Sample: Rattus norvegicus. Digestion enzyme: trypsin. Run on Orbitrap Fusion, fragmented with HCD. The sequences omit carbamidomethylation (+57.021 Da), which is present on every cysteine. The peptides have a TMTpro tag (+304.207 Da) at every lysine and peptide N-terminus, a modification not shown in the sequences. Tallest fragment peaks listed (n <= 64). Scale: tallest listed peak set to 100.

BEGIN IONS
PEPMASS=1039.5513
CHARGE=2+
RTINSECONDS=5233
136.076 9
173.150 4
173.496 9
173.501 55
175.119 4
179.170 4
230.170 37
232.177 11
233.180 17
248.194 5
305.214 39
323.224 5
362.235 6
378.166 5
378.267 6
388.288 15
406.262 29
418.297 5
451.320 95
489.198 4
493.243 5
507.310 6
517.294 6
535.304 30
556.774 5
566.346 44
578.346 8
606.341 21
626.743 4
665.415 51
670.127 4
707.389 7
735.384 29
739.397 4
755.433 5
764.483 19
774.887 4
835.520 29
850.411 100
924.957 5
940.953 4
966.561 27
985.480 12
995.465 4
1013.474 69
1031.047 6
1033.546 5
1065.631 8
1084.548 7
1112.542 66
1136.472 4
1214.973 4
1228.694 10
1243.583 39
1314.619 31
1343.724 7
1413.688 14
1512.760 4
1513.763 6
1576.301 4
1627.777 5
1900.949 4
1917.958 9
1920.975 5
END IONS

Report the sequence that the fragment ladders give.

The precursor, m/z 1039.5513 with charge state 2+, has neutral mass 2077.088 Da.

Series: y; read from: C-terminus; start: water plus a proton (19.018):
y1 451.320: +432.302 = K(+304.21)
y2 566.346: +115.026 = D
y3 665.415: +99.069 = V
y4 764.483: +99.068 = V
y5 835.520: +71.037 = A
y6 966.561: +131.041 = M
y7 1065.631: +99.070 = V
y8 1228.694: +163.063 = Y
y9 1343.724: +115.030 = D
End of the y ladder to MH+: 734.37 = a stretch of undetermined residues

b ladder (N-terminus first), start = proton (1.007):
b1 406.262: +405.255 = T with the terminal +304.21
b2 535.304: +129.042 = E
b3 606.341: +71.037 = A
b4 735.384: +129.043 = E
b5 850.411: +115.027 = D
b6 1013.474: +163.063 = Y
b7 1112.542: +99.068 = V
b8 1243.583: +131.041 = M
b9 1314.619: +71.036 = A
b10 1413.688: +99.069 = V
b11 1512.760: +99.072 = V
b12 1627.777: +115.017 = D
Interval from the last b ion to the full peptide (MH+ less H2O): 432.31 = K(+304.21)

This spectrum was matched to TEAEDYVMAVVDK, which has a computed mass of 2077.090 Da.

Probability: 0.99
Fragment annotation:
  136.076 immonium Y
  305.214 tag ion
  378.166 int DYV
  378.267 a1+
  406.262 b1+
  451.320 y1+
  507.310 a2+
  517.294 b2-H2O+
  535.304 b2+
  566.346 y2+
  578.346 a3+
  606.341 b3+
  665.415 y3+
  707.389 a4+
  735.384 b4+
  764.483 y4+
  835.520 y5+
  850.411 b5+
  966.561 y6+
  985.480 a6+
  995.465 b6-H2O+
  1013.474 b6+
  1031.047 precursor-NH3++
  1065.631 y7+
  1084.548 a7+
  1112.542 b7+
  1228.694 y8+
  1243.583 b8+
  1314.619 b9+
  1343.724 y9+
  1413.688 b10+
  1512.760 b11+
  1513.763 b11+ M+1
  1627.777 b12+